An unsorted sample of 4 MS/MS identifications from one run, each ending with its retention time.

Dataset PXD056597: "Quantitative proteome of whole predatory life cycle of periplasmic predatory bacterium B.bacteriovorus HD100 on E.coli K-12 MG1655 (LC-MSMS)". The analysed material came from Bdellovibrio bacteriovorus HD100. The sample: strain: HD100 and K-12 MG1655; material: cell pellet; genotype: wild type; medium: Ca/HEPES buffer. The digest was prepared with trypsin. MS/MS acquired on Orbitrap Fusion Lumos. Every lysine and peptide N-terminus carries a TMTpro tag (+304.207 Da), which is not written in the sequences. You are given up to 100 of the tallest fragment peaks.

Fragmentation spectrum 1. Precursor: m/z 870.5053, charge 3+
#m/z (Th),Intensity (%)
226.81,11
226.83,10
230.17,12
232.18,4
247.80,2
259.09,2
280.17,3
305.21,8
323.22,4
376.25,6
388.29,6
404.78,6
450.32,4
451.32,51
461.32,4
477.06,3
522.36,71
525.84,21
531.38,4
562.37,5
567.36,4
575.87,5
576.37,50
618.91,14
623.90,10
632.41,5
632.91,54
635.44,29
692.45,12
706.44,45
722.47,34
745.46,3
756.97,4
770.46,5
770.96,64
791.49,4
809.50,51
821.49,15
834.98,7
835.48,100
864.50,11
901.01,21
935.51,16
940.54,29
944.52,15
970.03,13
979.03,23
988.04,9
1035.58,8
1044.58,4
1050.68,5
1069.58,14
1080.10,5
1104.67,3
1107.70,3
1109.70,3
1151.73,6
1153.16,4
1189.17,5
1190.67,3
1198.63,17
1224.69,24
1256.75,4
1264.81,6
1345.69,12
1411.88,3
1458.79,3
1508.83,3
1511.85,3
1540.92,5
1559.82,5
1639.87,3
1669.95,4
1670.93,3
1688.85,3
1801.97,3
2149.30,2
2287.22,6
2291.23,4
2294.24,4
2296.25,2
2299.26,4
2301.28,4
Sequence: AKLETLFEEMSSLAK
Probability: 99%
Labelled peaks:
259.09	int(EE)
305.21	cleaved tag
376.25	b1
404.78	b2²⁺
451.32	y1
461.32	b3²⁺
522.36	y2
525.84	b4²⁺
567.36	b5-H2O²⁺
576.37	b5²⁺
623.90	b6-H2O²⁺
632.91	b6²⁺
635.44	y3
706.44	b7²⁺
722.47	y4
770.96	b8²⁺
791.49	y5-H2O
809.50	y5
835.48	b9²⁺
864.50	parent-H2O³⁺
901.01	b10²⁺
935.51	b11-H2O²⁺
940.54	y6
944.52	b11²⁺
979.03	b12-H2O²⁺
988.04	b12²⁺
1035.58	b13-H2O²⁺
1044.58	b13²⁺
1050.68	b4
1069.58	y7
1080.10	b14²⁺
1151.73	b5
1198.63	y8
1264.81	b6
1345.69	y9
1411.88	b7
1458.79	y10
1540.92	b8
1559.82	y11
1669.95	b9
RT: 92.5 min

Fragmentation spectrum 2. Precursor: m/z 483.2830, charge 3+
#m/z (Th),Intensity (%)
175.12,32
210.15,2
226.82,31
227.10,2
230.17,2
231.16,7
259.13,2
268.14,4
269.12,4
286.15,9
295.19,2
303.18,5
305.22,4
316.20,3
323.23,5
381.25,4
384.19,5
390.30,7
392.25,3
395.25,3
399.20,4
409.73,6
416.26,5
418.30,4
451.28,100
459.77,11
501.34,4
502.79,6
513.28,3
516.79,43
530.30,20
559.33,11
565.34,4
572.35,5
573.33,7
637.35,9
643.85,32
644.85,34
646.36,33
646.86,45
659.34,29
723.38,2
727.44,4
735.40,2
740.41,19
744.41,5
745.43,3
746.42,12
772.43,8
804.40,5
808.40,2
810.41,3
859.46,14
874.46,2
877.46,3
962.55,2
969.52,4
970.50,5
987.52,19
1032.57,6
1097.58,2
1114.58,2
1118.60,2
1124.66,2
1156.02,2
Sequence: RQSLENIQR
Probability: 99%
Labelled peaks:
175.12	y1
231.16	b1²⁺
286.15	y2-NH3
295.19	b2²⁺
303.18	y2
305.22	cleaved tag
395.25	b4²⁺
416.26	y3
459.77	b5²⁺
513.28	y4-NH3
516.79	b6²⁺
530.30	y4
572.35	b2-NH3
573.33	b7²⁺
659.34	y5
772.43	y6
859.46	y7
969.52	y8-H2O
987.52	y8
1032.57	b6
RT: 36.2 min

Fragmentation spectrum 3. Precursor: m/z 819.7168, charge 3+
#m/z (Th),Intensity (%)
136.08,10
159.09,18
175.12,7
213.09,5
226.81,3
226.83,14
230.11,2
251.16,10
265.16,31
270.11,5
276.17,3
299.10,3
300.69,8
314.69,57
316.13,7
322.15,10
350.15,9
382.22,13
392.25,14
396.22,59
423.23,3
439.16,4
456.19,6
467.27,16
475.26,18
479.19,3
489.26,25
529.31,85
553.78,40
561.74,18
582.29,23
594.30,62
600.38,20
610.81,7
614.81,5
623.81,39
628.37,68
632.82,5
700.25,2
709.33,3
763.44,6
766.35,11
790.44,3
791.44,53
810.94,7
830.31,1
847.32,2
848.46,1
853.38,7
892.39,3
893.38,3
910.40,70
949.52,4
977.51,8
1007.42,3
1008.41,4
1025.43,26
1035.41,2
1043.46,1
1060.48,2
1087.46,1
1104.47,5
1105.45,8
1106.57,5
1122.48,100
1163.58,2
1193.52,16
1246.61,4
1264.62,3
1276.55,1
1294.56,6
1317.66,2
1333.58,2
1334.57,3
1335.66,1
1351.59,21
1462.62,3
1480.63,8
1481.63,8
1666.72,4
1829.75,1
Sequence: SHVYWEGTAPDGSGDGNFTR
Probability: 99%
Labelled peaks:
136.08	imm. Y
159.09	imm. W
175.12	y1
213.09	int(PD)
230.11	int(GTA)
265.16	b2²⁺
270.11	int(PDG)
276.17	y2
314.69	b3²⁺
316.13	int(WE)
322.15	int(YW-CO)
350.15	int(YW)
392.25	b1
396.22	b4²⁺
423.23	y3
479.19	int(YWE)
489.26	b5²⁺
529.31	b2
553.78	b6²⁺
561.74	y11²⁺
582.29	b7²⁺
594.30	y5
600.38	a3
623.81	b8-H2O²⁺
628.37	b3
632.82	b8²⁺
709.33	y6
763.44	a4
766.35	y7
791.44	b4
853.38	y8
892.39	y9-H2O
893.38	y9-NH3
910.40	y9
949.52	a5
977.51	b5
1007.42	y10-H2O
1008.41	y10-NH3
1025.43	y10
1104.47	y11-H2O
1105.45	y11-NH3
1122.48	y11
1163.58	b7
1193.52	y12
1246.61	b8-H2O
1264.62	b8
1276.55	y13-H2O
1294.56	y13
1317.66	b9-H2O
1333.58	y14-H2O
1334.57	y14-NH3
1335.66	b9
1351.59	y14
1462.62	y15-H2O
1480.63	y15
1481.63	y15 isotope
1666.72	y16
RT: 54.2 min

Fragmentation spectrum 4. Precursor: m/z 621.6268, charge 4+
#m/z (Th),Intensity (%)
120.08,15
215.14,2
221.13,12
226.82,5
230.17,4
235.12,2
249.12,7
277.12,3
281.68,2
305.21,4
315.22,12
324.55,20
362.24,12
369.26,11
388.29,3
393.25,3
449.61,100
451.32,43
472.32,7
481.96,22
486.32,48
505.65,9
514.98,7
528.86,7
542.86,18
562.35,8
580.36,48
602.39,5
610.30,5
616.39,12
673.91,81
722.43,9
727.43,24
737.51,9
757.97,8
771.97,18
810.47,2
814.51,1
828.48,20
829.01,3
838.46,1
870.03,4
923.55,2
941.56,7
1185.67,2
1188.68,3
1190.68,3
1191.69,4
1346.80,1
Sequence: KPHLFDPVLTFEK
Probability: 99%
Labelled peaks:
120.08	imm. F
215.14	int(LT)
221.13	int(TF-CO)
235.12	int(PH)
249.12	int(TF)
277.12	int(FE)
281.68	y2-H2O²⁺
305.21	cleaved tag
324.55	b3³⁺
362.24	b4³⁺
369.26	b1²⁺
449.61	b6³⁺
451.32	y1
481.96	b7³⁺
486.32	b3²⁺
514.98	b8³⁺
542.86	b4²⁺
562.35	y2-H2O
580.36	y2
610.30	int(PHLFD)
616.39	b5²⁺
673.91	b6²⁺
722.43	b7²⁺
727.43	y3
737.51	b1
771.97	b8²⁺
810.47	y4-H2O
828.48	y4
870.03	b10-H2O²⁺
923.55	y5-H2O
941.56	y5
1346.80	b6
RT: 80.4 min